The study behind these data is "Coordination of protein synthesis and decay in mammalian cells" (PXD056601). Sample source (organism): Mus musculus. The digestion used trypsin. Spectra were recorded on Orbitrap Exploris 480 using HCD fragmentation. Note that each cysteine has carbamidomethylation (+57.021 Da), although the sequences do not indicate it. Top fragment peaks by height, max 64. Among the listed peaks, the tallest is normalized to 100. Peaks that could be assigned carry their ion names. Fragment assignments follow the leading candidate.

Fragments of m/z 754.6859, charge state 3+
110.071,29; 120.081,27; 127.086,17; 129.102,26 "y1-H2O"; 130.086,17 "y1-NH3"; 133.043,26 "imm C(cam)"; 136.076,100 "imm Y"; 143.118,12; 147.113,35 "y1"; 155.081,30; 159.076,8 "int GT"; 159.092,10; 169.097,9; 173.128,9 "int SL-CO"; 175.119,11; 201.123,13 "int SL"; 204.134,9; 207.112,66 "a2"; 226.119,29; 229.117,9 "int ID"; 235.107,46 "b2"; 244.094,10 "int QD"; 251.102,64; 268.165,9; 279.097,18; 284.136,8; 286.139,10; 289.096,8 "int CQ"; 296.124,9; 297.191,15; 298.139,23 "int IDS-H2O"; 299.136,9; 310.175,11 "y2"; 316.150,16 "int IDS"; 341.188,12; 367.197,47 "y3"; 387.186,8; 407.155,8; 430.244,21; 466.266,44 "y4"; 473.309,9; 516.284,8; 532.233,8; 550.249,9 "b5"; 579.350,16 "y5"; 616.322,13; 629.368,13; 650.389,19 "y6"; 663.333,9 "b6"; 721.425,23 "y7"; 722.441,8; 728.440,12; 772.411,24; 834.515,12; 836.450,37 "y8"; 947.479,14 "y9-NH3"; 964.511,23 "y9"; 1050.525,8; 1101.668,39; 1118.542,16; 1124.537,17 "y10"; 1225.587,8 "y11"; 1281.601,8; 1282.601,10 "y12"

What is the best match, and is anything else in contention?
AYIDSLMADGTCQDAAIVGYK
ID confidence: 0.99